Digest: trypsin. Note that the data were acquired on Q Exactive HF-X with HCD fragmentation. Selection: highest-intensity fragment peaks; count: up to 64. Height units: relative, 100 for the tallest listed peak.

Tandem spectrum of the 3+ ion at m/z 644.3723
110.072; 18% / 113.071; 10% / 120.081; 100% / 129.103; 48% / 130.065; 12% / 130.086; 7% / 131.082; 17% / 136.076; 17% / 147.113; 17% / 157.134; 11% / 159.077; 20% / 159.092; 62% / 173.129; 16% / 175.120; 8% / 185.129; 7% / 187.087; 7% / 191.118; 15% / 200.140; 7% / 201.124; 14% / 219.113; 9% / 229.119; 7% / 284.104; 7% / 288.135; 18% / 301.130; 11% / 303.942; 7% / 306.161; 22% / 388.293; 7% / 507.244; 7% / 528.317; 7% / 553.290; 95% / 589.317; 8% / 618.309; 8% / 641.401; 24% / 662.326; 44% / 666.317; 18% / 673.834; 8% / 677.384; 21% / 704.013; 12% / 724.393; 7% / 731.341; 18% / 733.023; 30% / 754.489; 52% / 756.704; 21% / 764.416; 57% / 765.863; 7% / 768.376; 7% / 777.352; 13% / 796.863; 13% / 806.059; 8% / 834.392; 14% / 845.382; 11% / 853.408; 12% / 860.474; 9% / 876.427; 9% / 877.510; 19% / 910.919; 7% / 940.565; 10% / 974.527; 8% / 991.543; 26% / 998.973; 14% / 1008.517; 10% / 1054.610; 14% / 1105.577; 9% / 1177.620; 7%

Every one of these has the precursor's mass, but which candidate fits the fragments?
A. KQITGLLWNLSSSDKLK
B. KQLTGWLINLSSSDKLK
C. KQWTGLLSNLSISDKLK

Answer A: KQITGLLWNLSSSDKLK.

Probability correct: 0.99
Assigned peaks: 159.092: immonium W; 764.416: y(7); 754.489: b(7); 129.103: y(1)-18; 991.543: y(9); 641.401: b(6); 677.384: y(6); 877.510: y(8); 147.113: y(1); 1054.610: b(9); 940.565: b(8); 860.474: y(8)-17; 974.527: y(9)-17; 589.317: y(10)^2; 130.086: y(1)-17; 1177.620: y(10); 528.317: b(5); 388.293: y(3)